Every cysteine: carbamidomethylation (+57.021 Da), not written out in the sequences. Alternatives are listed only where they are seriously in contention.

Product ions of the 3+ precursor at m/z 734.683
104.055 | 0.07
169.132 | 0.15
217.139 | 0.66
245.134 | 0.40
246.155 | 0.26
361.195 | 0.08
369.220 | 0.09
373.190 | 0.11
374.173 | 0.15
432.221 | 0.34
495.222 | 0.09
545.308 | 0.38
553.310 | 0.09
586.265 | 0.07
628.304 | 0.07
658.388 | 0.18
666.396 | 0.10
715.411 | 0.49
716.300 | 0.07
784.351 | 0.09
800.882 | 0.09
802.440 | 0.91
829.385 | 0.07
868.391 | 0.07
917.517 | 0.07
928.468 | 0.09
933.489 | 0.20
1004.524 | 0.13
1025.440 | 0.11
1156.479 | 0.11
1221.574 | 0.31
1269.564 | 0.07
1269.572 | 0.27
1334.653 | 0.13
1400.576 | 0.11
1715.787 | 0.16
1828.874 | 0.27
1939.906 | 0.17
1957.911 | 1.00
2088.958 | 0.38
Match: IMEIDEHIGCAMSGLIADAR (confident, 99%)
Modifications: only the fixed ones | Formula: C91H152N26O31S3 | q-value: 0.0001 | Order taken from the database: E6-H7, G9-C10, A17-D18, A19-R20
What each peak is: [(104.055, "imm. M"), (217.139, "a2"), (245.134, "b2"), (246.155, "y2"), (374.173, "b3"), (432.221, "y4"), (495.222, "internal IDEH"), (545.308, "y5"), (658.388, "y6"), (715.411, "y7"), (800.882, "y15(2+)"), (802.440, "y8"), (829.385, "b15(2+)"), (868.391, "b7"), (933.489, "y9"), (1004.524, "y10"), (1221.574, "y12"), (1269.564, "b11"), (1334.653, "y13"), (1715.787, "y16"), (1828.874, "y17"), (1939.906, "y18-18"), (1957.911, "y18"), (2088.958, "y19")]

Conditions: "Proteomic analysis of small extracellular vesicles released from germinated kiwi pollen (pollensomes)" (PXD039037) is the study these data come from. The sample derives from Actinidia chinensis. Recorded for this sample: material: extracellular vesicles from pollen; treatment: germinated pollen; medium: germination medium (10% sucrose, boric acid, calcium nitrate). The peptides result from digestion with trypsin. Instrument of acquisition: TripleTOF 6600.